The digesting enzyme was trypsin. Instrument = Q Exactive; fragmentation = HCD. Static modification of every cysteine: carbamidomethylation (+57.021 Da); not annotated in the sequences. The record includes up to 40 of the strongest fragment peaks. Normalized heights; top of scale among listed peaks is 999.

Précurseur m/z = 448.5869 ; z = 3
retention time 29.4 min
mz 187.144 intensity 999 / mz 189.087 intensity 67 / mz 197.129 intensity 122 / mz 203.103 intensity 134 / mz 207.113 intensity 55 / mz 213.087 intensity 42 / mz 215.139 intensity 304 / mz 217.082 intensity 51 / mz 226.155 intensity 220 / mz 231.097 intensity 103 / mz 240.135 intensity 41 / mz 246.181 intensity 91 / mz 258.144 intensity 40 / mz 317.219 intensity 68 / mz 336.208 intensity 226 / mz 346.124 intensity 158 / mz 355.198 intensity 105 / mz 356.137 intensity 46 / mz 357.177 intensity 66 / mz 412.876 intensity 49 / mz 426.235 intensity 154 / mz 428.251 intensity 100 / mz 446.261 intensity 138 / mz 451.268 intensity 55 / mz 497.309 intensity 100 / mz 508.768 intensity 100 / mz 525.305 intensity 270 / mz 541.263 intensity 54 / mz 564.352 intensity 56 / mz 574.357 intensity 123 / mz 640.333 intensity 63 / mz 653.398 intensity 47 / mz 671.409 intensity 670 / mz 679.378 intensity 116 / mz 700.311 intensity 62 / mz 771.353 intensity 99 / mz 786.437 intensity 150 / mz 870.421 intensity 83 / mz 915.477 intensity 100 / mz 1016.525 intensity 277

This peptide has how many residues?
It contains 12 residues.

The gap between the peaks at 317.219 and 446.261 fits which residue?
A residue mass of 129.043, that of glutamate (E), matches the observed gap of 129.042.

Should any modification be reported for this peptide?
No, none.

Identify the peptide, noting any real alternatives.
ITITEDPKEAVK (confident)

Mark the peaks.
187.144: a2; 197.129: b2-H2O; 203.103: int(TE-CO); 213.087: int(DP); 215.139: b2; 226.155: int(PK); 231.097: int(TE); 240.135: int(KE-H2O); 246.181: y2; 258.144: int(KE); 317.219: y3; 336.208: y6(2+); 346.124: int(TED); 355.198: int(PKE); 426.235: int(PKEA); 428.251: y4-H2O; 446.261: y4; 508.768: y9(2+); 525.305: int(PKEAV); 574.357: y5; 653.398: y6-H2O; 671.409: y6; 786.437: y7; 915.477: y8; 1016.525: y9

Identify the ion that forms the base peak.
m/z 187.144: a2, the first 2 residues (IT), charge 1+, minus CO.